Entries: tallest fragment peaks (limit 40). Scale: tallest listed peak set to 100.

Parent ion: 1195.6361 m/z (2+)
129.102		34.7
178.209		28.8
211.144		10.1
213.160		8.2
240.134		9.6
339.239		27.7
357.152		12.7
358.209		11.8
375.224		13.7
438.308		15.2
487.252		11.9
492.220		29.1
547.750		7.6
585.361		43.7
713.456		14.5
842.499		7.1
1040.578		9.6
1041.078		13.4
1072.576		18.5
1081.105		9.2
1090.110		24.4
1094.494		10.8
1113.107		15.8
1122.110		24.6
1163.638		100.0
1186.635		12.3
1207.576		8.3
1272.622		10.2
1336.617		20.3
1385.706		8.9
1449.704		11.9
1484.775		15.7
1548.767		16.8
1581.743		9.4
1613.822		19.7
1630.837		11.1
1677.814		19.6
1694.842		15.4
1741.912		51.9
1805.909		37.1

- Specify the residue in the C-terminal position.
  Glutamate, i.e. E.

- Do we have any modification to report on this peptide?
  The answer is yes: oxidation on M8.

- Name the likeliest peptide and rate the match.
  {"RYGDAAEM[Oxidation]AILELVEKPLKVE": 0.99}

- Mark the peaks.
  211.144 [internal-PL], 213.160 [internal-LV], 339.239 [internal-KPL], 375.224 [y3], 438.308 [internal-PLKV], 492.220 [b4], 547.750 [b10^2+], 585.361 [y5], 713.456 [y6], 842.499 [y7], 1072.576 [b19^2+], 1094.494 [b10], 1113.107 [b20-H2O^2+], 1122.110 [b20^2+], 1163.638 [p-CH4SO^2+], 1186.635 [p-H2O^2+], 1207.576 [b11], 1272.622 [b12-CH4SO], 1336.617 [b12], 1385.706 [b13-CH4SO], 1449.704 [b13], 1484.775 [b14-CH4SO], 1548.767 [b14], 1613.822 [b15-CH4SO], 1677.814 [b15], 1741.912 [b16-CH4SO], 1805.909 [b16]